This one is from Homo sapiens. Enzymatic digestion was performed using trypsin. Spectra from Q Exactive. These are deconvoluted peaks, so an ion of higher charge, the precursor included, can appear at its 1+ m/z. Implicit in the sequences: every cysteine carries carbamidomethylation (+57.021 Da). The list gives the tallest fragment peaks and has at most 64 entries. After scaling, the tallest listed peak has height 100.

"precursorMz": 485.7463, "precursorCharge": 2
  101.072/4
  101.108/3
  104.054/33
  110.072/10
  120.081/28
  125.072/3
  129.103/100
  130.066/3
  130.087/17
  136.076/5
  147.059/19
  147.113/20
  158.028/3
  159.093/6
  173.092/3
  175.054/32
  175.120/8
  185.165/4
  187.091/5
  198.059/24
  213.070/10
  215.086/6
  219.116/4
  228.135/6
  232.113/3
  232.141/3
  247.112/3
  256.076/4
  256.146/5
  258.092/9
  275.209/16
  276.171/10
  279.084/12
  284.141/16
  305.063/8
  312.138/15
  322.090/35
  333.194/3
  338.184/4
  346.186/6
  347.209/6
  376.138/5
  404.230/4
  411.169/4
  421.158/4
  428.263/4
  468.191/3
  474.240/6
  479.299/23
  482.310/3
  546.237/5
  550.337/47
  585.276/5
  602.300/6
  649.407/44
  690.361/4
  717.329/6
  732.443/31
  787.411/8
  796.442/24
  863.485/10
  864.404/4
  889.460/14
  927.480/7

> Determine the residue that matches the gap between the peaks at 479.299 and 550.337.
The match is alanine (A): gap 71.038, residue mass 71.037.

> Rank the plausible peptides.
(+43.01)-MM(+15.99)VAGFKK (85%)

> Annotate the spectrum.
ion	m/z
imm(K)	101.108
imm(M)	104.054
imm(F)	120.081
y1-H2O	129.103
y1-NH3	130.087
a1	147.059
y1	147.113
b1	175.054
internal M(+15.99)V-CO	219.116
internal VAG	228.135
internal M(+15.99)V	247.112
b2-CH4SO	258.092
y2	275.209
internal FK	276.171
b2	322.090
internal GFK	333.194
internal AGFK	404.230
b3	421.158
y4	479.299
y5	550.337
y6	649.407
y7-CH4SO	732.443
y7	796.442

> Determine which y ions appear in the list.
y1, y2, y4, y5, y6 and y7.

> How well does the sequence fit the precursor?
The deviation from the calculated m/z of 485.7461 is +0.5 ppm.

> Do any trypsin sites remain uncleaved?
1 missed: after K7.